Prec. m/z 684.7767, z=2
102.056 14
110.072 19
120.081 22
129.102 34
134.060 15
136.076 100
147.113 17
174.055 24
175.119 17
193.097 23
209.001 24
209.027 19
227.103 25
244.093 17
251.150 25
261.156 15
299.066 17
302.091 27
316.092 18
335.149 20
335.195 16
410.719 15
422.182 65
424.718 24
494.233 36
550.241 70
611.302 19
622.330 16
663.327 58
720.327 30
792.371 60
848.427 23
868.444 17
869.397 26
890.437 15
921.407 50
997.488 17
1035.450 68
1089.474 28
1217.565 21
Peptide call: DW[Dioxidation]NEELQSC[Carbamidomethyl]R (prob. 0.90)
Modified residues: dioxidation on W2 and carbamidomethylation on C9 | Molecular formula: C54H81N17O23S | Monoisotopic mass: 1367.5412 Da | Mass error: -1.7 ppm | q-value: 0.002 | Precursor neutral mass: 1367.539 Da
Peak assignments: immonium E 102.056; y1 175.119; b2-H2O 316.092; y2 335.149; y3 422.182; y4 550.241; y5 663.327; y6 792.371; y7 921.407; y8 1035.450

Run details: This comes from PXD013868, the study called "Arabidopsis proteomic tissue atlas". The sample was prepared from Arabidopsis thaliana. Sample details: strain: Columbia-0; genotype: wild type. Protein digestion was performed with trypsin. Fragment spectra were generated by HCD and measured on Q Exactive HF.